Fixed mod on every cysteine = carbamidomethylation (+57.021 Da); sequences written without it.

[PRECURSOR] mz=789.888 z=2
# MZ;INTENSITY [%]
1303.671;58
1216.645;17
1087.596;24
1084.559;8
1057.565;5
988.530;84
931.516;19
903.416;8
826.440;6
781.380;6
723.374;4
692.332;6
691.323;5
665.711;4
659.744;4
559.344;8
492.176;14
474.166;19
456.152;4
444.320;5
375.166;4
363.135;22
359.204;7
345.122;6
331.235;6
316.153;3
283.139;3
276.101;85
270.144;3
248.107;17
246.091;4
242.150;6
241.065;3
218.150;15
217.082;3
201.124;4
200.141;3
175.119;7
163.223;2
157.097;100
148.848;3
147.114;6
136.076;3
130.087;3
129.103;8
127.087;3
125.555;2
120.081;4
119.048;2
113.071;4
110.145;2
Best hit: (+43.01)-TMSEVGGSVEDLIAK, probability 0.99
Formula: C65H111N17O26S | Theoretical neutral mass: 1577.7607 Da | Intensity explained: 82% | Bond coverage: 10 of 14 | Protein match: Cathepsin D (CTSD, P07339) | Location: 35-49 | Species: Homo sapiens | Residues whose order the peaks leave open: T1-M2, G7-E10
Ions assigned: 129.10 y1-H2O, 130.09 y1-NH3, 147.11 y1, 157.10 int. VG, 200.14 y2-H2O, 201.12 y2-NH3, 217.08 int. SE, 218.15 y2, 248.11 a2, 276.10 b2, 316.15 int. SEV, 331.24 y3, 345.12 b3-H2O, 363.14 b3, 444.32 y4, 474.17 b4-H2O, 492.18 b4, 559.34 y5, 781.38 p-NH3++, 931.52 y9, 988.53 y10, 1087.60 y11, 1216.65 y12, 1303.67 y13

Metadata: Species of origin: Homo sapiens. Peptides were generated by digestion with trypsin. Ion dissociation was performed by HCD.